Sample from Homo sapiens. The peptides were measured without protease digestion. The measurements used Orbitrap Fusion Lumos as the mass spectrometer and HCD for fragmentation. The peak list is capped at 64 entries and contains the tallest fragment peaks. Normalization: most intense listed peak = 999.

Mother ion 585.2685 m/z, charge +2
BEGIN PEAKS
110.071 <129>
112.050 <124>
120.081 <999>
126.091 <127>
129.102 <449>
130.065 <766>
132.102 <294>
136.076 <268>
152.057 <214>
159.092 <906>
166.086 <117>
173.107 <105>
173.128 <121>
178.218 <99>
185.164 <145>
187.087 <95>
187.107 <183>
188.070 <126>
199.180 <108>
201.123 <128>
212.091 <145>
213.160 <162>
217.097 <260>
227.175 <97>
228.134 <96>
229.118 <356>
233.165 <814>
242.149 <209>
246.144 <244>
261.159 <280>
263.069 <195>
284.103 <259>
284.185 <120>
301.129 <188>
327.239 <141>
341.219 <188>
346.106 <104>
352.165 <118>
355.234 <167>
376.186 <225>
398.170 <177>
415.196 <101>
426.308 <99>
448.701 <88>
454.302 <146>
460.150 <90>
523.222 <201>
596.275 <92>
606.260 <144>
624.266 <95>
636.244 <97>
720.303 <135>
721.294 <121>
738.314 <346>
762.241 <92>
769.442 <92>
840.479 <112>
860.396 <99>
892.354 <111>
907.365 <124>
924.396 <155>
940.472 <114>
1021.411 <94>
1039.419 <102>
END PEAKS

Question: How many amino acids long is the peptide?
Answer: The peptide has 9 residues.

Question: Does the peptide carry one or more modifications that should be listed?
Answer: Yes, it has oxidation on M4.

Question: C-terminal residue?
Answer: Leucine or isoleucine, L/I.

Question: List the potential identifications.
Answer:
  FLDM[Oxidation]TNWNL (99%)

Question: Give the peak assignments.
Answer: 120.081 (F immonium), 132.102 (y(1)), 159.092 (W immonium), 228.134 (y(2)-H2O), 229.118 (y(2)-NH3), 233.165 (a(2)), 246.144 (y(2)), 261.159 (b(2)), 263.069 (int. DM[Oxidation]), 301.129 (int. NW), 376.186 (b(3)), 415.196 (y(3)-NH3), 523.222 (b(4)), 596.275 (a(5)), 606.260 (b(5)-H2O), 624.266 (b(5)), 720.303 (b(6)-H2O), 738.314 (b(6)), 860.396 (b(7)-CH4SO), 892.354 (y(7)-NH3), 907.365 (b(7)-NH3), 924.396 (b(7)), 1021.411 (b(8)-NH3)

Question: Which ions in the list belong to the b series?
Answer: b2, b3, b4, b5, b6 and b7.

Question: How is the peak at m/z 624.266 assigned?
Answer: The peak at m/z 624.266 belongs to b(5), i.e. the first 5 residues (FLDMT), charge 1+.

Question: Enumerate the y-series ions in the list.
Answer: y1 and y2.

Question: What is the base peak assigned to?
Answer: Peak at m/z 120.081, assigned F immonium: the immonium ion of phenylalanine.